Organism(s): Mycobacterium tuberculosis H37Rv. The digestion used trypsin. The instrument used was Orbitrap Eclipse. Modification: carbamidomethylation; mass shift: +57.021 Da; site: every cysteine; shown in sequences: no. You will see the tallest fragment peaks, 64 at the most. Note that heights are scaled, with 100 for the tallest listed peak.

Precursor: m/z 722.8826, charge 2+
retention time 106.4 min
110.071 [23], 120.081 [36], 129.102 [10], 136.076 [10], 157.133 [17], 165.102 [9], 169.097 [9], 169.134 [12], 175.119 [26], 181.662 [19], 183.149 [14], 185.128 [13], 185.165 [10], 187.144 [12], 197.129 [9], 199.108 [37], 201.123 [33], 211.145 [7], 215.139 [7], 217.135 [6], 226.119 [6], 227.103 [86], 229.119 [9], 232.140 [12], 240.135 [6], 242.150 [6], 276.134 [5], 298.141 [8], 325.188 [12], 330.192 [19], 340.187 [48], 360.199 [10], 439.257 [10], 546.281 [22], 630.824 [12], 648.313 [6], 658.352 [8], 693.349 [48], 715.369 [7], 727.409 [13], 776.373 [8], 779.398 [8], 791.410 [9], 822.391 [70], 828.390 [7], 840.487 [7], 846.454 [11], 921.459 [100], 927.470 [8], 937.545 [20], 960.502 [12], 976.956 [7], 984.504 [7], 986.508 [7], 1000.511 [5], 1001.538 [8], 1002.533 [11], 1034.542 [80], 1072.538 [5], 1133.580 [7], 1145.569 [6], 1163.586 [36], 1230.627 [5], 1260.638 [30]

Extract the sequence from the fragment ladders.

Converting the precursor at m/z 722.8826 (2+) to neutral mass gives 1443.751 Da.

y series, C-terminal residue first, counted from water plus a proton (19.018):
y1 175.119: +156.101 = R
y2 232.140: +57.021 = G
y3 360.199: +128.059 = Q
y4 546.281: +186.082 = W
y5 693.349: +147.068 = F
y6 822.391: +129.042 = E
y7 921.459: +99.068 = V
y8 1034.542: +113.083 = L/I
y9 1163.586: +129.044 = E
y10 1260.638: +97.052 = P
From the last y ion to the whole peptide (MH+): 184.12 = a gap that fits A + L/I (order open)

From these steps alone: (184.12 Da)PELVEFWQGR. I and L are not distinguished.

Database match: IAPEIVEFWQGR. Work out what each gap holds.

Gap 184.12 -> IA (184.121)
Peptide mass: 1443.751 Da (calculated).

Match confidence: 99%
Peaks accounted for: imm(F) at 120.081, a2 at 157.133, int(AP) at 169.097, y1 at 175.119, b2 at 185.128, int(PE-CO) at 199.108, int(VE-CO) at 201.123, int(PE) at 227.103, int(VE) at 229.119, y2 at 232.140, int(APE) at 298.141, int(PEI) at 340.187, y3 at 360.199, int(PEIV) at 439.257, y4 at 546.281, y10++ at 630.824, y5 at 693.349, int(PEIVEF) at 715.369, y6 at 822.391, y7 at 921.459, y8 at 1034.542, y9-H2O at 1145.569, y9 at 1163.586, y10 at 1260.638